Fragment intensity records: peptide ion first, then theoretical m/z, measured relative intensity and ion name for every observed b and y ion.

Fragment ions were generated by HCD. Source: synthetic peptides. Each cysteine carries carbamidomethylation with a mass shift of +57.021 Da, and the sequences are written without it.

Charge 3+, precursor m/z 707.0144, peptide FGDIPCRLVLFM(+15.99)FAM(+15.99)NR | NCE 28
175.119 22 y1
205.097 9 b2
320.124 74 b3
401.173 5 y6++
423.700 3 b7++
433.208 8 b4
436.197 3 y3
474.707 3 y7++
480.242 4 b8++
507.234 8 y4
529.776 7 b9++
586.318 3 b10++
654.303 16 y5
659.852 2 b11++
801.338 9 y6
843.917 100 y13++
900.460 10 y14++
948.407 9 y7
957.973 5 y15++
986.484 9 y16++
1058.545 14 b9
1061.491 5 y8
1171.629 8 b10
1318.698 3 b11

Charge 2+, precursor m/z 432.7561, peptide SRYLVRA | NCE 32
244.140 18 b2
246.156 8 y2
345.224 17 y3
388.232 25 b6++
389.240 8 y6++
407.204 12 b3
458.309 33 y4
520.288 46 b4
619.356 45 b5
621.372 100 y5

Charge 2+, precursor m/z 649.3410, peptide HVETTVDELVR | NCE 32
175.119 11 y1
237.135 74 b2
274.187 1 y2
366.177 7 b3
387.271 5 y3
467.225 2 b4
516.314 22 y4
568.273 1 b5
631.341 6 y5
730.409 6 y6
782.368 4 b7
831.457 10 y7
911.411 3 b8
932.505 25 y8
1024.495 2 b9
1061.547 100 y9
1160.616 34 y10

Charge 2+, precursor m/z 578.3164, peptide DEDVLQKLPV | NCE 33
215.139 100 y2
245.077 20 b2
328.223 4 y3
360.104 48 b3
456.318 5 y4
459.172 19 b4
572.256 10 b5
584.377 4 y5
700.315 6 b6
828.410 2 b7
941.494 20 b8

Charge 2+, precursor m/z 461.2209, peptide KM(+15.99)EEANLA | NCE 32
203.139 21 y2
267.615 7 b4++
276.138 8 b2
360.155 3 b6++
405.180 6 b3
534.223 33 b4
605.260 48 b5
719.303 100 b6
832.387 3 b7

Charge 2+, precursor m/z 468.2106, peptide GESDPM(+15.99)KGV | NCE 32
118.086 7 y1
175.108 7 y2
187.071 68 b2
274.103 7 b3
274.149 27 y5++
303.203 29 y3
389.130 4 b4
450.238 8 y4
547.291 100 y5
633.218 2 b6
662.318 8 y6
749.350 28 y7
818.335 3 b8

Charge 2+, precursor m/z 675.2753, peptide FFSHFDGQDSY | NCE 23
182.081 85 y1
269.113 80 y2
295.144 18 b2
382.176 4 b3
384.140 18 y3
483.709 8 b8++
512.199 4 y4
519.235 11 b4
541.222 68 b9++
569.220 5 y5
584.738 100 b10++
601.741 3 y10++
684.247 9 y6
781.330 15 b6
831.316 7 y7
838.352 13 b7
966.410 66 b8
968.374 5 y8
1055.406 36 y9
1081.437 86 b9
1168.469 53 b10
1202.475 5 y10

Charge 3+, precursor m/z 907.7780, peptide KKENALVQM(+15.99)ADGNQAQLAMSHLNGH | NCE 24
772.380 50 b14++
807.899 50 b15++
866.394 100 y8
871.928 50 b16++
928.470 100 b17++

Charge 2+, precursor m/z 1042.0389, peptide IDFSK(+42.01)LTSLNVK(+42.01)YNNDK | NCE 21
147.113 3 y1
229.118 2 b2
262.140 12 y2
376.183 22 y3
463.219 2 b4
490.226 51 y4
633.324 48 b5
653.289 70 y5
746.408 49 b6
797.430 2 b13++
810.933 10 y13++
823.394 77 y6
847.456 22 b7
854.451 10 y14++
922.463 31 y7
927.983 16 y15++
934.488 13 b8
1036.506 80 y8
1047.572 14 b9
1149.590 30 y9
1161.615 7 b10
1236.622 73 y10
1260.683 34 b11
1337.670 100 y11
1430.789 16 b12
1450.754 48 y12
1593.852 7 b13
1620.859 3 y13
1707.891 3 y14

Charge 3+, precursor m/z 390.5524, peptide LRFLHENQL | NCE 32
132.102 24 y1
270.192 16 b2
334.206 81 b5++
398.727 68 b6++
417.261 18 b3
455.748 100 b7++
519.778 10 b8++
530.345 89 b4
667.404 67 b5
796.446 14 b6
910.489 9 b7

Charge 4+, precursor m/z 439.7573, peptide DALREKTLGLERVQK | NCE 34
147.113 43 y1
187.071 28 b2
265.674 6 y4++
275.171 4 y2
300.155 3 b3
314.863 3 y8+++
330.195 3 y5++
348.545 2 y9+++
357.201 2 b6++
374.240 3 y3
386.737 13 y6++
391.243 2 y10+++
407.725 27 b7++
415.248 100 y7++
434.258 3 y11+++
456.257 19 b4
461.597 13 b12+++
464.267 7 b8++
471.790 60 y8++
486.291 15 y12+++
492.777 2 b9++
494.619 2 b13+++
522.314 24 y9++
523.986 55 y13+++
530.341 7 y4
537.306 8 b14+++
547.665 15 y14+++
585.299 8 b5
659.383 16 y5
691.891 2 b12++
713.394 27 b6
772.468 6 y6
829.489 31 y7
942.573 2 y8

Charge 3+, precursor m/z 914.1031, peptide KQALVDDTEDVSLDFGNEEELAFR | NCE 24
175.119 15 y1
322.187 38 y2
393.224 38 y3
441.282 8 b4
506.309 23 y4
540.350 31 b5
558.264 31 b10++
606.288 15 y10++
607.799 15 b11++
635.351 15 y5
651.315 23 b12++
764.394 38 y6
765.370 38 b14++
770.404 8 b7
871.452 8 b8
893.436 31 y7
988.958 8 b18++
1000.495 15 b9
1007.479 38 y8
1064.501 100 y9
1115.521 46 b10
1211.569 54 y10
1214.590 46 b11
1301.622 23 b12
1326.596 62 y11
1414.706 8 b13
1439.680 15 y12
1526.712 23 y13
1529.733 15 b14